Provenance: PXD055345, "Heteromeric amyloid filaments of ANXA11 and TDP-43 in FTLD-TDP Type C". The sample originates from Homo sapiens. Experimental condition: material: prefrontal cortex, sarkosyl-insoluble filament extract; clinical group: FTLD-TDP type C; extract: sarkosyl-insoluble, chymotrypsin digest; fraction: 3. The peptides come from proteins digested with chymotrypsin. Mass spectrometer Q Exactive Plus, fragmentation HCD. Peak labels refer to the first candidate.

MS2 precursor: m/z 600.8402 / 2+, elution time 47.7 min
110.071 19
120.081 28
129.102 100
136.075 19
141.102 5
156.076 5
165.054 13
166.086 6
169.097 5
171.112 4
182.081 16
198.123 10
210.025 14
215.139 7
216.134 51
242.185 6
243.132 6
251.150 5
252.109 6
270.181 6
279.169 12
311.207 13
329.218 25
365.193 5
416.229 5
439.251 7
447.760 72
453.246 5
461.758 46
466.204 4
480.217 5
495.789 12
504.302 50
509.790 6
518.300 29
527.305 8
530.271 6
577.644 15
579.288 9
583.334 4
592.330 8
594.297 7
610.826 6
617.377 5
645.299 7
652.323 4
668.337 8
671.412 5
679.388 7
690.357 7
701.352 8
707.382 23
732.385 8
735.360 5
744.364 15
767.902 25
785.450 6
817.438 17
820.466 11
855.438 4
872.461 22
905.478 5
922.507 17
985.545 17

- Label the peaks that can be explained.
  110.07: Imm-H
120.08: Imm-F
166.09: y1
198.12: b2-H2O
216.13: b2
242.19: int. KI
251.15: int. HL
252.11: int. NH
270.18: b5-NH3^2
279.17: y2
311.21: b3-H2O
329.22: b3
365.19: int. NHL
416.23: y3
453.25: b8-NH3^2
461.76: b8^2
466.20: int. VDNH
480.22: int. DNHL
509.79: b9-NH3^2
518.30: b9^2
530.27: y4
592.33: precursor-NH3^2
645.30: y5
671.41: b6
744.36: y6
785.45: b7
855.44: y7-NH3
872.46: y7
905.48: b8-NH3
922.51: b8
985.55: y8

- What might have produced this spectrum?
  SKIKVDNHLF (0.99)

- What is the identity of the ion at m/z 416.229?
  The peak at m/z 416.229 is assigned to y3, which represents the last 3 residues (HLF), charge 1+.